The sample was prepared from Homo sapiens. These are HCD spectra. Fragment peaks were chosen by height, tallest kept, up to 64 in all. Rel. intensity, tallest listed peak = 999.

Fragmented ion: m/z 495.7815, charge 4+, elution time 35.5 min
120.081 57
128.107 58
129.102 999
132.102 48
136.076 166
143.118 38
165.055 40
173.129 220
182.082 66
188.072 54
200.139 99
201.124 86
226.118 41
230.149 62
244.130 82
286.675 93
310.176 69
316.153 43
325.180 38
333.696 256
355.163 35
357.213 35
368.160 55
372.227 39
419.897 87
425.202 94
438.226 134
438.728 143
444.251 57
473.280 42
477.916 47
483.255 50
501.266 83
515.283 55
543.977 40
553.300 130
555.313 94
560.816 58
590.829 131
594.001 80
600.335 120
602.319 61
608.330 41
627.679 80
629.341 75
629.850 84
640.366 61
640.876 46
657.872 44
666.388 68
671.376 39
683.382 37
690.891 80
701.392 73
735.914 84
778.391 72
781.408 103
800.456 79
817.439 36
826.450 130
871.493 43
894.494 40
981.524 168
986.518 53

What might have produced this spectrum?
VTKDGVTVAKSIDLKDKY (prob. 0.99)

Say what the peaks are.
182.08 y1+, 310.18 y2+, 425.20 y3+, 553.30 y4+, 666.39 y5+, 333.70 y5++, 781.41 y6+, 894.49 y7+, 981.52 y8+, 555.31 y9++, 590.83 y10++, 640.37 y11++, 690.89 y12++, 826.45 y15++, 594.00 y16+++, 627.68 y17+++, 201.12 b2+, 444.25 b4+, 501.27 b5+, 600.34 b6+, 701.39 b7+, 800.46 b8+, 871.49 b9+, 657.87 b13++, 325.18 y5-NH3++, 817.44 y15-H2O++, 483.26 b5-H2O+, 683.38 b7-H2O+, 173.13 a2+, 200.14 AK internal, 230.15 TK internal, 244.13 KD internal, 316.15 SID internal, 357.21 DLK internal, 372.23 KDK internal, 136.08 imm(Y)

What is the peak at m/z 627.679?
m/z 627.679 is due to y17+++, that is, the last 17 residues (TKDGVTVAKSIDLKDKY), charge 3+.

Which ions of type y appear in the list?
y1, y2, y3, y4, y5, y6, y7, y8, y9, y10, y11, y12, y15, y16 and y17.